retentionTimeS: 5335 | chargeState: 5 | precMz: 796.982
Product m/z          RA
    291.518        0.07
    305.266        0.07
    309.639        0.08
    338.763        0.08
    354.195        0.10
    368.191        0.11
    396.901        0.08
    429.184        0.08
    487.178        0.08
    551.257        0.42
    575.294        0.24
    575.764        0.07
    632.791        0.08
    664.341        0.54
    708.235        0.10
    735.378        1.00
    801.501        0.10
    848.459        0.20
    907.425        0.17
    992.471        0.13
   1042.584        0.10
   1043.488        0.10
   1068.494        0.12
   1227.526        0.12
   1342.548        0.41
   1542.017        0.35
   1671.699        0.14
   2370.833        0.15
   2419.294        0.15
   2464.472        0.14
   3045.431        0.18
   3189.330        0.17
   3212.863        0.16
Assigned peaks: 575.294 = y5 | 1227.526 = y10 | 1342.548 = y11 +D | 1671.699 = y14 +SEL | 551.257 = b6 | 664.341 = b7 +I | 735.378 = b8 +A | 368.191 = b8++ | 848.459 = b9 +I | 429.184 = internal FSGH
Match: AHDVGAIAIVDSAQAIMHAPQNVSELDC[Carbamidomethyl]DFMVFSGHK
ID confidence: 60%
Not ruled out: nothing close
Observed mass: 3979.874 Da

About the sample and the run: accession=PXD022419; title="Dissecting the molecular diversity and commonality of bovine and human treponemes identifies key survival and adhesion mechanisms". Recorded for this sample: organism: Treponema phagedenis; material: cell pellet. Proteolysis was carried out with trypsin. The experiment used Q Exactive as its mass spectrometer.